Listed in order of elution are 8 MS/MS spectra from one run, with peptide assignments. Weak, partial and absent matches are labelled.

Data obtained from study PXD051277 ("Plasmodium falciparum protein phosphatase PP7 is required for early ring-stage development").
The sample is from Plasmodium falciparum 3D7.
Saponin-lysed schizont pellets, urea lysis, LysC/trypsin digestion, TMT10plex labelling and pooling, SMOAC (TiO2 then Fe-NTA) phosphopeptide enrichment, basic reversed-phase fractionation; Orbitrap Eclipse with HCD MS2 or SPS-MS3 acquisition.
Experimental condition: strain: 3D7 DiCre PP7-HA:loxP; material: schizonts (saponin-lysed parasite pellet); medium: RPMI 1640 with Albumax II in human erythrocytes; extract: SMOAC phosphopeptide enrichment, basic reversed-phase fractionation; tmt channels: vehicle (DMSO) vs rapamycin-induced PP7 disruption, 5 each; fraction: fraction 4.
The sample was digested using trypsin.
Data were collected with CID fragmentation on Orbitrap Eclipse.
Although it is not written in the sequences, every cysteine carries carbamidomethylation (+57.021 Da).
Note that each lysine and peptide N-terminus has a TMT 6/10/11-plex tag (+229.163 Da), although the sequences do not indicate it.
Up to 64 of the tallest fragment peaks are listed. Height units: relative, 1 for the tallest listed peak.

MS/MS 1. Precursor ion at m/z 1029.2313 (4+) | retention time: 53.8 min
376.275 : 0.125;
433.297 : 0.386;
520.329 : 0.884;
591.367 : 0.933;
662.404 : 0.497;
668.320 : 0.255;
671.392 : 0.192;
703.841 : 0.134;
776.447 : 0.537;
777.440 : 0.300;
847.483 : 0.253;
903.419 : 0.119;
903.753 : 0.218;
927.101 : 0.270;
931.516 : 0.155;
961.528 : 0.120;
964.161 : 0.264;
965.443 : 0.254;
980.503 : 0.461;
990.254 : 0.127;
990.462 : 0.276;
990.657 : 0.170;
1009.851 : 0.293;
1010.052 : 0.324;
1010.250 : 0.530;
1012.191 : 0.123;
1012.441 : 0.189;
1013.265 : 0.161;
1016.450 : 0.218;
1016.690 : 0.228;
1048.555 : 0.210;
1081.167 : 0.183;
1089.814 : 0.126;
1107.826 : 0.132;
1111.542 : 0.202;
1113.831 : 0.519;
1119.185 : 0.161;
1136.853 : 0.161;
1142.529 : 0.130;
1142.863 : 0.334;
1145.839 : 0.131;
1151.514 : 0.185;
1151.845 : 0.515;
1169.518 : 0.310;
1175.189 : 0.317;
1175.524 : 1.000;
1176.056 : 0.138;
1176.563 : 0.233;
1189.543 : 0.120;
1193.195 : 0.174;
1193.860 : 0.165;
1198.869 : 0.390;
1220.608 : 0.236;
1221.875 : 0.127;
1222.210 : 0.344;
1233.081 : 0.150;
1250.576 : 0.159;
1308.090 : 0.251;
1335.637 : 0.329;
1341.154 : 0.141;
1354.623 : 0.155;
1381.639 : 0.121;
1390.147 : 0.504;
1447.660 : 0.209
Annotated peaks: 1175.524 (b25³⁺ isotope), 591.367 (y4), 520.329 (y3), 776.447 (y6), 1151.845 (b24³⁺ isotope), 1390.147 (b17²⁺), 662.404 (y5), 1198.869 (b26³⁺), 433.297 (y2), 1335.637 (y12), 1175.189 (b25³⁺), 777.440 (b7-H3PO4²⁺), 927.101 (b17³⁺), 668.320 (y12²⁺), 965.443 (b18³⁺), 847.483 (y7), 1220.608 (y11), 1176.563 (b13²⁺ isotope), 903.753 (b16³⁺ isotope), 1048.555 (y9), 1447.660 (b18²⁺), 1111.542 (b12²⁺), 671.392 (b5²⁺), 1151.514 (b24³⁺), 1354.623 (b16²⁺), 1233.081 (b14²⁺), 1341.154 (b17-H3PO4²⁺), 1176.056 (b13²⁺), 703.841 (y13²⁺), 1089.814 (b22³⁺), 376.275 (y1), 1381.639 (b17-NH3²⁺), 961.528 (y8), 903.419 (b16³⁺)
Peptide call: KKT[+79.9663]TDET[+79.9663]ENNNVENNEAN[+0.9840]GDSNANAASGK
Confidence in the match: probable, 90%
Runners-up: n/a

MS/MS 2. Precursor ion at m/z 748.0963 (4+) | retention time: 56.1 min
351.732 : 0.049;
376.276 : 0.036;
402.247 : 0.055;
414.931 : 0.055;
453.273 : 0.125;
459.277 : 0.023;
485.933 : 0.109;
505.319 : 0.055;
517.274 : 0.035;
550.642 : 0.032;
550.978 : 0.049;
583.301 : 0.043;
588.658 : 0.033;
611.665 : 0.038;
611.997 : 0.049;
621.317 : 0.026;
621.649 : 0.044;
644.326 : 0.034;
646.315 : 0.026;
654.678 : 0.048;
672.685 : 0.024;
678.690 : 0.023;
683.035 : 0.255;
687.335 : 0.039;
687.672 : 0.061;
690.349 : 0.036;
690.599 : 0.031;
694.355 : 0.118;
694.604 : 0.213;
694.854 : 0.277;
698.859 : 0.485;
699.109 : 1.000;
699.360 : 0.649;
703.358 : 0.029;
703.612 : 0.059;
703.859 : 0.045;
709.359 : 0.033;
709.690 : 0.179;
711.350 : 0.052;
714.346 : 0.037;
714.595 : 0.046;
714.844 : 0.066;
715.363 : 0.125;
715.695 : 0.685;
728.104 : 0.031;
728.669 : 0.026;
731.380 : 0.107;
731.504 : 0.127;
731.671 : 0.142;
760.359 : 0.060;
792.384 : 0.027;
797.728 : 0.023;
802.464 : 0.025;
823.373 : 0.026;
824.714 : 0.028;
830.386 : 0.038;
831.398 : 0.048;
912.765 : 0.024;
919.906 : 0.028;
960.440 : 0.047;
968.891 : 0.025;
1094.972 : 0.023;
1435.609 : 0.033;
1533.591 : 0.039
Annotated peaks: 485.933 (b6³⁺), 760.359 (y6), 402.247 (y3), 351.732 (b2²⁺), 831.398 (y7), 960.440 (y8), 621.649 (b9³⁺ isotope), 583.301 (b8³⁺), 1533.591 (y12), 517.274 (y4), 1435.609 (y12-H3PO4), 621.317 (b9³⁺), 646.315 (y5), 1094.972 (y16-H3PO4²⁺)
Peptide call: KDNKS[+79.9663]DYENS[+79.9663]EANEDNIR at M+1
Confidence in the match: probable, 85%
Runners-up: n/a

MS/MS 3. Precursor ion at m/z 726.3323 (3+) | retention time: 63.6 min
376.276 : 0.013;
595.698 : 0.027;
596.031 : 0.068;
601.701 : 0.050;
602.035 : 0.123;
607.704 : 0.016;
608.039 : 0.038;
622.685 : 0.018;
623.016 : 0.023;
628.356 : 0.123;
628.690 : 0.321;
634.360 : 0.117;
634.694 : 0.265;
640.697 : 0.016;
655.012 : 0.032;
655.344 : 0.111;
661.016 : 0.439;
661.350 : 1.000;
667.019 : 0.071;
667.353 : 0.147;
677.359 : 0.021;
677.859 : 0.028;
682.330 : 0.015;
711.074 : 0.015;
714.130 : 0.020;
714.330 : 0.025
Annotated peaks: 376.276 (y1)
Peptide call: S[+79.9663]KLS[+79.9663]RNYS[+79.9663]S[+79.9663]K
Confidence in the match: outside chance, 20%
Runners-up: S[+79.9663]KLS[+79.9663]RNY[+79.9663]SS[+79.9663]K, outside chance, 5%; SKLS[+79.9663]RNY[+79.9663]S[+79.9663]S[+79.9663]K, outside chance, 5%; S[+79.9663]KLS[+79.9663]RNY[+79.9663]S[+79.9663]SK, outside chance, 5%

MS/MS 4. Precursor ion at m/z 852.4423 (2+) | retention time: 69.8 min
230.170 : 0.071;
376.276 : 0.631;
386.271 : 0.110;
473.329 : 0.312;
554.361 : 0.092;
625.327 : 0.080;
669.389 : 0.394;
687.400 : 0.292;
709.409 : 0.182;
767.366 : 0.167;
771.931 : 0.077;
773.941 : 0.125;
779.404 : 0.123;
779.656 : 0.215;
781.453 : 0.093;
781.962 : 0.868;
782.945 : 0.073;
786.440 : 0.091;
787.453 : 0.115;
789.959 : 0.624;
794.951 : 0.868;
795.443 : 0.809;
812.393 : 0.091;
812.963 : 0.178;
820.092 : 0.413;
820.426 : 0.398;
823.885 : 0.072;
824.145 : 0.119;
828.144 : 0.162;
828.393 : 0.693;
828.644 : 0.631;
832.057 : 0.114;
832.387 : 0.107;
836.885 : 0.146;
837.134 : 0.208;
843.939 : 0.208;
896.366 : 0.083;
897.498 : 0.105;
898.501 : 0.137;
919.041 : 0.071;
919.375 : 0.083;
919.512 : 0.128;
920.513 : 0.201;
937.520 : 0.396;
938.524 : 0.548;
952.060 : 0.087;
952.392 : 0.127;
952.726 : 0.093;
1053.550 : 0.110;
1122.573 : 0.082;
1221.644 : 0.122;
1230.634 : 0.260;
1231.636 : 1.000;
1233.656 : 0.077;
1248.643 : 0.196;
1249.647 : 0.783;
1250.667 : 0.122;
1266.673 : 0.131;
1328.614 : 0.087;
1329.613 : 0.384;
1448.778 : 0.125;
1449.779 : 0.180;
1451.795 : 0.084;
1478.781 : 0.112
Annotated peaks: 376.276 (y1), 937.520 (y6), 669.389 (b4-H3PO4), 1230.634 (b9-H3PO4), 709.409 (y4), 767.366 (b4), 919.512 (y6-H2O), 386.271 (b1), 897.498 (b6-H3PO4), 554.361 (b3-H3PO4), 1328.614 (b9), 230.170 (whole tag)
Peptide call: RVS[+79.9663]N[+0.9840]VEAFDK
Confidence in the match: uncertain, 50%
Runners-up: n/a

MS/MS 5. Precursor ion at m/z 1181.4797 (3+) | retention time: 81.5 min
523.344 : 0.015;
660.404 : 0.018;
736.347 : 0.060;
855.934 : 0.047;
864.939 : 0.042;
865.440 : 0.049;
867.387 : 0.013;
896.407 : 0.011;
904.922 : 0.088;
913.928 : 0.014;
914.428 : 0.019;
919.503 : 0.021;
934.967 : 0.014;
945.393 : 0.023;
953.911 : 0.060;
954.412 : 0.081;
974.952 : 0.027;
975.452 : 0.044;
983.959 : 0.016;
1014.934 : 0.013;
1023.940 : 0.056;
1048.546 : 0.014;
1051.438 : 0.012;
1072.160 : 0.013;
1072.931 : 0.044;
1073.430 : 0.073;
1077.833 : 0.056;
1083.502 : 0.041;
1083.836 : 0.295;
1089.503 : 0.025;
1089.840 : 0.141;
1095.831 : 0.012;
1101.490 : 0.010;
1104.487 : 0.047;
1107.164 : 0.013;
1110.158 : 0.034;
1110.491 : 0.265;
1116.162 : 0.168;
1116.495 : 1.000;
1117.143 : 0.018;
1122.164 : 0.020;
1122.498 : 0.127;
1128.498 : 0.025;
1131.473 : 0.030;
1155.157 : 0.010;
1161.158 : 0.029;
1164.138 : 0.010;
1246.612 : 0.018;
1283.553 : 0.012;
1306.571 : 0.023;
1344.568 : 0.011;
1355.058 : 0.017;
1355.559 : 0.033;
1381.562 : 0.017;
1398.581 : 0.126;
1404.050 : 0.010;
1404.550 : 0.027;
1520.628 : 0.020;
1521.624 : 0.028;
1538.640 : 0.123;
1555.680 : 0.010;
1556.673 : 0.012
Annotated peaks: 1398.581 (b10), 1538.640 (b12-H3PO4), 904.922 (y13-H3PO4²⁺), 954.412 (b6), 1073.430 (y15²⁺ isotope), 953.911 (y13²⁺), 736.347 (b4), 1023.940 (y15-H3PO4²⁺), 1072.931 (y15²⁺), 1355.559 (y21-H3PO4²⁺ isotope), 1404.550 (y21²⁺ isotope), 945.393 (b14²⁺), 919.503 (y5), 660.404 (y3), 1246.612 (y8-H3PO4), 1355.058 (y21-H3PO4²⁺), 1381.562 (b10-NH3), 523.344 (y2), 1048.546 (y6), 867.387 (b5), 1556.673 (y11-H3PO4 isotope), 1283.553 (b9), 896.407 (b14-H3PO4²⁺), 1404.050 (y21²⁺), 1555.680 (y11-H3PO4)
Peptide call: NYNDMSTNNDGT[+79.9663]PRS[+79.9663]AAS[+79.9663]EECVHFK
Confidence in the match: secure, 99%
Runners-up: n/a

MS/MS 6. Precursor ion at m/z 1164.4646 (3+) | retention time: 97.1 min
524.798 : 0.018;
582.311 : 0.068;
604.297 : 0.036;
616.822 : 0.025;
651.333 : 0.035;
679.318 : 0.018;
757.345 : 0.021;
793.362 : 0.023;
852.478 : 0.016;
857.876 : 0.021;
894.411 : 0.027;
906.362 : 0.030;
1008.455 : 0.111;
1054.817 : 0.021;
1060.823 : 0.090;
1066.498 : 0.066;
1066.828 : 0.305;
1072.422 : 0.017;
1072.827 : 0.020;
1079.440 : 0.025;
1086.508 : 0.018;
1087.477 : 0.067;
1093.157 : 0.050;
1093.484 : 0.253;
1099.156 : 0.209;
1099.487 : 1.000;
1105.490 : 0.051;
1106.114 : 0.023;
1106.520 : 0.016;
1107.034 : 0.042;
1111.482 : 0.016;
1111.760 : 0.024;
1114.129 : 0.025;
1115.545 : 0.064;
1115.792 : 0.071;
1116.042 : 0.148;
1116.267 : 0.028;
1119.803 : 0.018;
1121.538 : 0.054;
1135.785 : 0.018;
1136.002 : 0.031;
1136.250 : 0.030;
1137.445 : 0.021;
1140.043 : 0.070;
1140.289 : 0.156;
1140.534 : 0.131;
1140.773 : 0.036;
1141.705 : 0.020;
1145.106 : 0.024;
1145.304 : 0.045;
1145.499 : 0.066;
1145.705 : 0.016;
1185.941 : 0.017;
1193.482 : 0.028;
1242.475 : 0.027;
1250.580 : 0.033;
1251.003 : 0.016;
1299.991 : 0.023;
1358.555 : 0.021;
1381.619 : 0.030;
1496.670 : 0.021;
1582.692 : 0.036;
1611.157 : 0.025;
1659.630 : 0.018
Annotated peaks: 1008.455 (y9), 582.311 (b6²⁺), 1121.538 (y10), 604.297 (b3), 1582.692 (y14), 1250.580 (y11), 1381.619 (y12), 906.362 (b11-H3PO4²⁺), 1193.482 (b16-H3PO4²⁺), 894.411 (y8), 1242.475 (b16²⁺), 616.822 (b7-H3PO4²⁺), 793.362 (y7), 757.345 (b9-H3PO4²⁺), 524.798 (b5²⁺), 679.318 (y6), 1072.422 (b14-H3PO4²⁺)
Peptide call: NMESKDS[+79.9663]S[+79.9663]NS[+79.9663]MSNMEINTNSTMANR
Confidence in the match: favoured, 80%
Runners-up: n/a

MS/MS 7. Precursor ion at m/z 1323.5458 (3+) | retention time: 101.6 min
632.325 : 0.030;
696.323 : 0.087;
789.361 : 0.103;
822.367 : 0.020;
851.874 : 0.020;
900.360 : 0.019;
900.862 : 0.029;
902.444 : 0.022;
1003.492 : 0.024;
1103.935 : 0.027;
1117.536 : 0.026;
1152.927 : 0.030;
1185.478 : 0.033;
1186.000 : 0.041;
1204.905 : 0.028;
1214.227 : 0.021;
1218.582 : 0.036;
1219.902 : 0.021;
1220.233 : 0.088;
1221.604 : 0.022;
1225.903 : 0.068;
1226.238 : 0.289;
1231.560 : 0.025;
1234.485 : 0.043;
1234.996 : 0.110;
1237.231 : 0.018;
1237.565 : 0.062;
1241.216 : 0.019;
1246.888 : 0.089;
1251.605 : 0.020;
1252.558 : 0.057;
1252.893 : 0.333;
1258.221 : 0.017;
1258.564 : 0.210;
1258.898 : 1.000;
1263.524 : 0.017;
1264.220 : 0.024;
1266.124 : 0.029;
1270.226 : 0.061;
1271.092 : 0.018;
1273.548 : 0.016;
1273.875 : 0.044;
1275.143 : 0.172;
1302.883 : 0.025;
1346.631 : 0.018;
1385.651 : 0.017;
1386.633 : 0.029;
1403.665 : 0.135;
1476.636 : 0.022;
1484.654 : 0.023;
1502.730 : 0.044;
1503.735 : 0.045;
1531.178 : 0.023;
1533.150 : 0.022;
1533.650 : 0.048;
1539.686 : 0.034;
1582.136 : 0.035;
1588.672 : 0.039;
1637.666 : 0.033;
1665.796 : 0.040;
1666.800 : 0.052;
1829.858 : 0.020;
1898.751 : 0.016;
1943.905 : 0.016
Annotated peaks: 1403.665 (y13), 789.361 (y7), 696.323 (b4), 1666.800 (y15 isotope), 1503.735 (y14 isotope), 1502.730 (y14), 1665.796 (y15), 1218.582 (y11), 1582.136 (b23-NH3²⁺), 632.325 (b4-CH4SO), 1386.633 (y13-NH3), 900.862 (b12-H3PO4²⁺ isotope), 1117.536 (y10), 1003.492 (y9), 902.444 (y8), 822.367 (b6-H3PO4), 900.360 (b12-H3PO4²⁺), 1346.631 (y12), 1385.651 (y13-H2O)
Peptide call: GFM[+15.9949]DGS[+79.9663]S[+79.9663]KGS[+79.9663]NDENYYVGQTNTIGNTNNNR
Confidence in the match: favoured, 80%
Runners-up: n/a

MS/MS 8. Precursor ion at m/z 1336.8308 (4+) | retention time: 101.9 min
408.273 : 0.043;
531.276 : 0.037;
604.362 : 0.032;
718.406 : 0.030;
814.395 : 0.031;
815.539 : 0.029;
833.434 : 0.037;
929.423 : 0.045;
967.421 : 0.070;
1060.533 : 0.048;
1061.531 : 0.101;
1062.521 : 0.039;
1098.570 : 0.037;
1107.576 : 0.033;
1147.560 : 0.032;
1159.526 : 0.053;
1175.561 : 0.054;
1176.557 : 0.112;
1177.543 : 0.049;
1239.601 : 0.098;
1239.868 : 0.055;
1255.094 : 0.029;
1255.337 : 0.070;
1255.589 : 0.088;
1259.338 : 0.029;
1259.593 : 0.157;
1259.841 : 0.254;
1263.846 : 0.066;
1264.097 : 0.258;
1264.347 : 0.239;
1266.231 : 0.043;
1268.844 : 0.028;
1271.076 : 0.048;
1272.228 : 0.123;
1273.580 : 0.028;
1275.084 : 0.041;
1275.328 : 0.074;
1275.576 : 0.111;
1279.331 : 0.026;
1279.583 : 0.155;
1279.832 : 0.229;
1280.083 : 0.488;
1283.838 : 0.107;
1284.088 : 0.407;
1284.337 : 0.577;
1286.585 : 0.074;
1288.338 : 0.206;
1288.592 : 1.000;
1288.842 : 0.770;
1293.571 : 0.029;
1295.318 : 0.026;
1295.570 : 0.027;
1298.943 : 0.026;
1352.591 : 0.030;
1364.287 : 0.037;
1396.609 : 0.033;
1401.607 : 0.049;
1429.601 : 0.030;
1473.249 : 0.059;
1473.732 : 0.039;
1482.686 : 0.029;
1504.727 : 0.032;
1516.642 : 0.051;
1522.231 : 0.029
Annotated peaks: 1175.561 (y8), 1060.533 (y7), 408.273 (b3²⁺), 604.362 (y3), 718.406 (y4), 815.539 (b3)
Peptide call: KLDNTNES[+79.9663]VKS[+79.9663]NDNYTYES[+79.9663]DVS[+79.9663]DTNNTIDNNNNNNK
Confidence in the match: outside chance, 15%
Runners-up: KLDNTNES[+79.9663]VKS[+79.9663]NDNYTYESDVS[+79.9663]DTNNT[+79.9663]IDNNNNNNK, outside chance, 10%; KLDNT[+79.9663]NES[+79.9663]VKS[+79.9663]NDNYTYESDVS[+79.9663]DTNNTIDNNNNNNK, outside chance, 10%; KLDNTNES[+79.9663]VKS[+79.9663]NDNYTYESDVS[+79.9663]DT[+79.9663]NNTIDNNNNNNK, outside chance, 5%